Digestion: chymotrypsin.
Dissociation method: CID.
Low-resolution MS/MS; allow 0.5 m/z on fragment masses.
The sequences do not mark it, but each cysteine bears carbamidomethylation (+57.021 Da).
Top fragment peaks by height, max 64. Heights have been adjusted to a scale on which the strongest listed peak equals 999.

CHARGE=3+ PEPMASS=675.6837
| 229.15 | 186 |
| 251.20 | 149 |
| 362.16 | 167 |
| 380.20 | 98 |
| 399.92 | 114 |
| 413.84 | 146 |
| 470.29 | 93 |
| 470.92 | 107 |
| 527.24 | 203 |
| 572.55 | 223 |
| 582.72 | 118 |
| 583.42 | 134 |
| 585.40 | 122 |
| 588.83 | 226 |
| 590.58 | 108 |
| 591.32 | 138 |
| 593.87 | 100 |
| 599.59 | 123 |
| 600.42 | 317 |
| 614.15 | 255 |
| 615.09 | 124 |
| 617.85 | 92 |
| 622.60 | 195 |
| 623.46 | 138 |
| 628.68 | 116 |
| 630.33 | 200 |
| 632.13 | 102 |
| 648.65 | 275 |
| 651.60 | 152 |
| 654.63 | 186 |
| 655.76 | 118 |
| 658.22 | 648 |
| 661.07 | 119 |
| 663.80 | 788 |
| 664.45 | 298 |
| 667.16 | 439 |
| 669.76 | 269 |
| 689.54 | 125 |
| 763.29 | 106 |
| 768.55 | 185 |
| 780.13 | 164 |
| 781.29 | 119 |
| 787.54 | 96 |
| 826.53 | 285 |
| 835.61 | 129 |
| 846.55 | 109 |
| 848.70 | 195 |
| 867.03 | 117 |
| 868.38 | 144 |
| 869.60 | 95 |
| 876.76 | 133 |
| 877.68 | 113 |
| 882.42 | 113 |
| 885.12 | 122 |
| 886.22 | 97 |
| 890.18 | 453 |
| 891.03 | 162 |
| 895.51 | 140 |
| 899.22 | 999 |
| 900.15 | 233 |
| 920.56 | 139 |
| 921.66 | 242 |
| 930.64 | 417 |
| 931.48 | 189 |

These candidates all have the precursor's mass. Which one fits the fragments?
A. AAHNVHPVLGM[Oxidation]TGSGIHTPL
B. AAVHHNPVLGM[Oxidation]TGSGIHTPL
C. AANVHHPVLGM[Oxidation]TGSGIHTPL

Answer: C
The number of matched b and y ions is 14 for A, 14 for B and 16 for C.

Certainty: 99%
Explained peaks:
| m/z | ion |
|---|---|
| 882.42 | y9 |
| 600.42 | y12(2+) |
| 835.61 | y16(2+) |
| 885.12 | y17(2+) |
| 630.33 | b6 |
| 826.53 | b8 |
| 413.84 | b8(2+) |
| 470.29 | b9(2+) |
| 572.55 | b11(2+) |
| 651.60 | b13(2+) |
| 780.13 | b16(2+) |
| 848.70 | b17(2+) |
| 899.22 | b18(2+) |
| 890.18 | b18-H2O(2+) |
| 229.15 | y2 or a3 |